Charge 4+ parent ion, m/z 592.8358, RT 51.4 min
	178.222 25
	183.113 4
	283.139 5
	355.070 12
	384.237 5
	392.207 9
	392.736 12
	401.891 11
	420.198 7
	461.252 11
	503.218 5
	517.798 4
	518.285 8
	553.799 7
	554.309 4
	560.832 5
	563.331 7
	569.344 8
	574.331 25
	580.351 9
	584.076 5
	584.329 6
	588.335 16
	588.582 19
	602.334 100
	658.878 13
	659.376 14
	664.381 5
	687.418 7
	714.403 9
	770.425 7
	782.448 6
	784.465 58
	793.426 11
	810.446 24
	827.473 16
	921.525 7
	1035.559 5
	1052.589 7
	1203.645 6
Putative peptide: QVRPVTEK[+114.0429]LPANHPLLTGQR [99%]
PTMs: a diglycine remnant of ubiquitin on K8
Monoisotopic mass: 2367.3135 Da
Mass error: +0.2 ppm
Explained intensity: 80%
Bond coverage: 13 of 19
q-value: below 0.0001
Precursor neutral mass: 2367.314 Da
Ion assignments: 283.14 -> internal PAN | 384.24 -> b3 | 392.74 -> y7++ | 401.89 -> y11+++ | 420.20 -> internal PANH | 461.25 -> y4 | 517.80 -> b8-H2O++ | 518.29 -> y9++ | 553.80 -> y10++ | 563.33 -> b5-NH3 | 574.33 -> y5 | 580.35 -> b5 | 588.34 -> p-H2O++++ | 588.58 -> p-NH3++++ | 602.33 -> y11++ | 658.88 -> y12++ | 659.38 -> y12++ isotope | 664.38 -> b6-NH3 | 687.42 -> y6 | 714.40 -> y18+++ | 782.45 -> a7 | 784.47 -> y7 | 793.43 -> b7-NH3 | 810.45 -> b7 | 921.53 -> y8 | 1035.56 -> y9 | 1052.59 -> b8 | 1203.65 -> y11

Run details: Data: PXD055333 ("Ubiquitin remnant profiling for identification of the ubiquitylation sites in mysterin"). Sample organism: Homo sapiens. The sample: strain: HEK293T; material: cells; genotype: mysterin wild type overexpression; extract: K-ε-GG ubiquitin remnant peptide enrichment. The protease here was trypsin. The instrument in this experiment was Orbitrap Fusion Lumos; ions were fragmented by HCD.